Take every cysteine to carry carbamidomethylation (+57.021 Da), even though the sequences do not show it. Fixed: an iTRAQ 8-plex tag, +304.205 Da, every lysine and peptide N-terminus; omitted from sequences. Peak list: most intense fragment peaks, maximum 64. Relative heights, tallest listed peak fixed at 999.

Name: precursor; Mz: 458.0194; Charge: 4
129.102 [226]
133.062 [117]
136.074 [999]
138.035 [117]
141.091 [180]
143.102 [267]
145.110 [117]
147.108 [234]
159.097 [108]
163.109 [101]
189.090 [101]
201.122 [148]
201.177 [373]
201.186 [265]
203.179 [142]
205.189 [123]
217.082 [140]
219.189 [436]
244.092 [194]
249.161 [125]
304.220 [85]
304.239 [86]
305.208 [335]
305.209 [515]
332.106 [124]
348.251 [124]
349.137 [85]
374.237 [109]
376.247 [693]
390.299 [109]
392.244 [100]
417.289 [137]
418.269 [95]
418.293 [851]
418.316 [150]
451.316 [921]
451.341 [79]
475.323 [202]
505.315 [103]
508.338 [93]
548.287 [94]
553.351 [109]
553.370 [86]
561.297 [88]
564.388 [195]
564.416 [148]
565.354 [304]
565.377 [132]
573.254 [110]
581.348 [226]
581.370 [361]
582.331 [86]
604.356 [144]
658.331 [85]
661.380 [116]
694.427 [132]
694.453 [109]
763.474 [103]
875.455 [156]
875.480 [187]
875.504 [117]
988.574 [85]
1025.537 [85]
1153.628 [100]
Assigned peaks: 136.074 [Imm-Y] | 305.209 [cleaved tag] | 348.251 [a1] | 376.247 [b1] | 451.316 [y1] | 475.323 [b2] | 508.338 [y2] | 565.354 [y3] | 604.356 [b3] | 661.380 [b4] | 875.480 [b6] | 988.574 [b7]
Candidate: AVEGVDIYLGGK
Reliability: confident
Theoretical neutral mass: 1828.0556 Da; Precursor mass error: -3.9 ppm; Matched intensity: 34%; Backbone bonds with an ion: 9 of 11; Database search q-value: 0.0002; Measured neutral mass: 1828.048 Da

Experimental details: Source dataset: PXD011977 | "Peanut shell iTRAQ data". Sample origin: Arachis hypogaea. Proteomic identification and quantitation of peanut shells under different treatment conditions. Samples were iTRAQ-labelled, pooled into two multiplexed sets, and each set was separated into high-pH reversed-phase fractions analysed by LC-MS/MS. Sample details: run type: fraction series; material: shell; extract: high-pH reversed-phase peptide fraction; itraq channels: mixed treatment conditions. Proteins were cut into peptides with trypsin. Mass spectrometer used: TripleTOF 5600.